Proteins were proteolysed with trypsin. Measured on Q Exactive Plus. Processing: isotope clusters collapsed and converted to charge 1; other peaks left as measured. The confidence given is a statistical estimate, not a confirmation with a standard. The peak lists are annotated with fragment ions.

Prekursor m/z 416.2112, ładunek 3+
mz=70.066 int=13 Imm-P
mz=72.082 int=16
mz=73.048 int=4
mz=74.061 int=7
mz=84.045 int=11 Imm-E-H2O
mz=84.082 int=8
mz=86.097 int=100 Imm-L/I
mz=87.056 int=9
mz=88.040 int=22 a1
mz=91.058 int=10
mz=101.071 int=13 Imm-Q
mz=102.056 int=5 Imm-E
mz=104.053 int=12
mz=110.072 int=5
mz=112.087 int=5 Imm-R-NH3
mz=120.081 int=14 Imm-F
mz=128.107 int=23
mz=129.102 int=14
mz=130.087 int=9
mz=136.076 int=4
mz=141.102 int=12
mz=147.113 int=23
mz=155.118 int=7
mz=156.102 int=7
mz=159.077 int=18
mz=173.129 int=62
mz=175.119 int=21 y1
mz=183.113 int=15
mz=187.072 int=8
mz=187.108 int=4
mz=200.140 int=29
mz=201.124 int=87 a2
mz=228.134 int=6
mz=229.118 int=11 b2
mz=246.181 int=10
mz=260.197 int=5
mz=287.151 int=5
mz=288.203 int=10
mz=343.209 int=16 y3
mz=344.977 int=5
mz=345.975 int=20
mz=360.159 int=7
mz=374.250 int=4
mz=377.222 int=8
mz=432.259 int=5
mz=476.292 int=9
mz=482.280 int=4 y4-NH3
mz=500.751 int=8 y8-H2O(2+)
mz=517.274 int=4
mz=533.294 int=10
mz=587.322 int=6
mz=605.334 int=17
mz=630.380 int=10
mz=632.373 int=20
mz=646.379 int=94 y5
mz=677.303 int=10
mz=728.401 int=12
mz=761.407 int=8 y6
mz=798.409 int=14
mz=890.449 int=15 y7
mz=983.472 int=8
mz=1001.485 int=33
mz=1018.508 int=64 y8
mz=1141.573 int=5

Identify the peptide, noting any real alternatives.
* DIQEDFRPAR: near certain, 99%

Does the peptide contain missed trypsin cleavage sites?
No missed cleavages.

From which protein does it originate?
NAD-dependent epimerase/dehydratase domain-containing protein (TUM16652_07300, A0ABD0BRZ5), residues 138 to 147 (not unique: other genes encoding it, 1).

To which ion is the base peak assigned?
m/z 86.097 corresponds to Imm-L/I, i.e. the immonium ion of leucine or isoleucine.

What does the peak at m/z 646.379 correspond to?
What appears at m/z 646.379 is y5, namely the last 5 residues (FRPAR), charge 1+.